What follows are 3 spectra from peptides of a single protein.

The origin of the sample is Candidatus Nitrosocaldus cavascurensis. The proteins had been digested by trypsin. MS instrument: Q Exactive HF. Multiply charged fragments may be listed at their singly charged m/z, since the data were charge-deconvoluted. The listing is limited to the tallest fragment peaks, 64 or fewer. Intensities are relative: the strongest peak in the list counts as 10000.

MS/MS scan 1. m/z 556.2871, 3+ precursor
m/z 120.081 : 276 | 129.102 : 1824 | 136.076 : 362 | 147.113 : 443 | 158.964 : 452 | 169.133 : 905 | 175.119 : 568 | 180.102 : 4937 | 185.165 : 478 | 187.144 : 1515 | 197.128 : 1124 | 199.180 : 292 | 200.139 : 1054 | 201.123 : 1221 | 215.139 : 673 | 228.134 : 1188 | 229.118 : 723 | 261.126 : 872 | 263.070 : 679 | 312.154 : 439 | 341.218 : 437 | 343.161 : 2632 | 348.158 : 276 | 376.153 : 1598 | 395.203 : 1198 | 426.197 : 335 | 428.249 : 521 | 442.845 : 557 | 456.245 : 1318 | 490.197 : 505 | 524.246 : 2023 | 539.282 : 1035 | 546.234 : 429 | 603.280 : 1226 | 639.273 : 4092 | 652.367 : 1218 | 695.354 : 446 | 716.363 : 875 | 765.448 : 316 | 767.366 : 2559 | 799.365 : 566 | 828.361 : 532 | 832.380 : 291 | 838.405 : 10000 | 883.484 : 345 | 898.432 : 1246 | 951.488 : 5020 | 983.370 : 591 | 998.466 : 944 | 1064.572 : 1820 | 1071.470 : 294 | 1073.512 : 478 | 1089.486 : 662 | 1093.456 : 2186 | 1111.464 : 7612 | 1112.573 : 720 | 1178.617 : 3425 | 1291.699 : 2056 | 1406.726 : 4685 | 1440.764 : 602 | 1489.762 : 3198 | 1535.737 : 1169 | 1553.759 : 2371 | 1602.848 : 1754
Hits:
1) LM[Oxidation]DINLIAKDEYGR | 0.99
Fragment annotation: immonium Y at 136.076; y1 at 175.119; b2-CH4SO at 197.128; int. AK at 200.139; int. DI-CO at 201.123; int. IN at 228.134; int. DI at 229.118; b2 at 261.126; int. M[Oxidation]D at 263.070; b3-CH4SO at 312.154; int. INL at 341.218; int. DIN at 343.161; a3 at 348.158; b3 at 376.153; y3 at 395.203; int. IAKD at 428.249; int. DINL at 456.245; int. M[Oxidation]DIN at 490.197; y4 at 524.246; b5-CH4SO at 539.282; b5 at 603.280; y5 at 639.273; b6-CH4SO at 652.367; y12-NH3++ at 695.354; b6 at 716.363; b7-CH4SO at 765.448; y6 at 767.366; y7 at 838.405; y8 at 951.488; y9 at 1064.572; y10 at 1178.617; y11 at 1291.699; y12 at 1406.726; y13-CH4SO at 1489.762; y13-H2O at 1535.737; y13 at 1553.759

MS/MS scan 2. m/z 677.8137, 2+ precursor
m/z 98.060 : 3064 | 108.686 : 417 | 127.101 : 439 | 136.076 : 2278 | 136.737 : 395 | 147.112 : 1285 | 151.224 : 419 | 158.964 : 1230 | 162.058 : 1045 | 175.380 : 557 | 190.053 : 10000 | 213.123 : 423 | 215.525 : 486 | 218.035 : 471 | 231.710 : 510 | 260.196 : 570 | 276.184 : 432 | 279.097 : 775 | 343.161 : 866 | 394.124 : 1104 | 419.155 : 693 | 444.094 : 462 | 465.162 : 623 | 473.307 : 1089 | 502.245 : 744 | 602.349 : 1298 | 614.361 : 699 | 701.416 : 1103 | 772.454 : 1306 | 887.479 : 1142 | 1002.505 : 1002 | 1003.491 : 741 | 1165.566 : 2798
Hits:
1) [Acetyl]-M[Oxidation]YDDAVENVLK | 0.99
Fragment annotation: immonium Y at 136.076; y1 at 147.112; a1 at 162.058; b1 at 190.053; y2 at 260.196; int. YD at 279.097; int. VEN at 343.161; int. YDD at 394.124; int. YDDA at 465.162; y4 at 473.307; y5 at 602.349; y6 at 701.416; y7 at 772.454; y8 at 887.479; y9 at 1002.505; y10 at 1165.566

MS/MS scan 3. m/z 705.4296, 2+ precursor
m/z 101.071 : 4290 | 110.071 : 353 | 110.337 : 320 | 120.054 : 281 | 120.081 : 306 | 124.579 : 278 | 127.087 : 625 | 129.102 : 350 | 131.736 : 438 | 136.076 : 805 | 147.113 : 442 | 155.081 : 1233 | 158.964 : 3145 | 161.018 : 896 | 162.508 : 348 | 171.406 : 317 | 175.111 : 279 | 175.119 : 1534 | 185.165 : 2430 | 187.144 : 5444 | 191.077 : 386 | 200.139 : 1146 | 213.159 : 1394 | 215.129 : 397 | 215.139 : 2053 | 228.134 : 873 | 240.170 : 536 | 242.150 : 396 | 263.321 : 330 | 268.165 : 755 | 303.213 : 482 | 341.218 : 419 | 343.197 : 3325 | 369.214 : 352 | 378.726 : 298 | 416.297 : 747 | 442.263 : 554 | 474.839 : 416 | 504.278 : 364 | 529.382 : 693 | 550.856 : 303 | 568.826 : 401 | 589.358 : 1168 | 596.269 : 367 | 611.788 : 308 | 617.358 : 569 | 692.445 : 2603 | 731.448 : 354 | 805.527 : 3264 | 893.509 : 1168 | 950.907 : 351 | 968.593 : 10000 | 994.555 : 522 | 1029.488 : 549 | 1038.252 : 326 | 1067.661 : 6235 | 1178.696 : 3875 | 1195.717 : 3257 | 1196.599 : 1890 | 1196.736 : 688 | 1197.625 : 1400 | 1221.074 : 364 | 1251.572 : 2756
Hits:
1) TLQVYLYLLKR | 0.99
Fragment annotation: immonium Q at 101.071; immonium Y at 136.076; y1 at 175.119; a2 at 187.144; int. QV-CO at 200.139; b2 at 215.139; int. QV at 228.134; int. LQ at 242.150; y2 at 303.213; int. LQV at 341.218; b3 at 343.197; y3 at 416.297; b4 at 442.263; int. LQVY at 504.278; y4 at 529.382; y5 at 692.445; y6 at 805.527; y7 at 968.593; b8 at 994.555; y8 at 1067.661; y9-NH3 at 1178.696; y9 at 1195.717

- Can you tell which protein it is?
  Regulatory protein, ArsR (NCAV_0538, A0A2K5AQ01).

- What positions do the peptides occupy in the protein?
  MYDDAVENVLK (1-11), TLQVYLYLLKR (14-24), LMDINLIAKDEYGR (52-65).

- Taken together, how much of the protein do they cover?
  26% of the protein: 36 of 141 residues.